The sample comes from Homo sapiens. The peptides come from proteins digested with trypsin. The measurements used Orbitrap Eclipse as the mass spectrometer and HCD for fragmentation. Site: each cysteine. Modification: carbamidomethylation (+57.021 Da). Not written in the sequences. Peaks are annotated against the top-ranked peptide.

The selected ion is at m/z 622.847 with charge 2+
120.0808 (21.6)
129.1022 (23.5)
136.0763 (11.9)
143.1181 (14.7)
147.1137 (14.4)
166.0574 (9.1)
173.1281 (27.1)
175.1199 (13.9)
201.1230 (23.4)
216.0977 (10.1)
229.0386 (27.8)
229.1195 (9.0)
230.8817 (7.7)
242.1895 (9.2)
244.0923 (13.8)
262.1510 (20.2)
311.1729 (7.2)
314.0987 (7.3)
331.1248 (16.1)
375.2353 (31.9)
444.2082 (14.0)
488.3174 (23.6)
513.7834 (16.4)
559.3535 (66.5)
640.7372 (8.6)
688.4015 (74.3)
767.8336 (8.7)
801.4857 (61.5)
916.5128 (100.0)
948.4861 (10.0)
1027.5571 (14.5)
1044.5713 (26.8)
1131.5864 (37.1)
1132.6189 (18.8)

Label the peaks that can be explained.
- 175.1199: y1 +R
- 262.1510: y2 +S
- 375.2353: y3 +L
- 488.3174: y4 +L
- 559.3535: y5 +A
- 688.4015: y6 +E
- 801.4857: y7 +L
- 916.5128: y8 +D
- 1044.5713: y9 +Q
- 1131.5864: y10 +S
- 201.1230: b2 +LS
- 444.2082: b4 +QD
- 1027.5571: y9-NH3
- 513.7834: y9-H2O++
- 311.1729: b3-H2O
- 173.1281: a2
- 216.0977: int(SQ)
- 229.1195: int(DL)
- 244.0923: int(QD)
- 331.1248: int(SQD)

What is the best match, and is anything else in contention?
LSQDLEALLSR (prob. 0.99)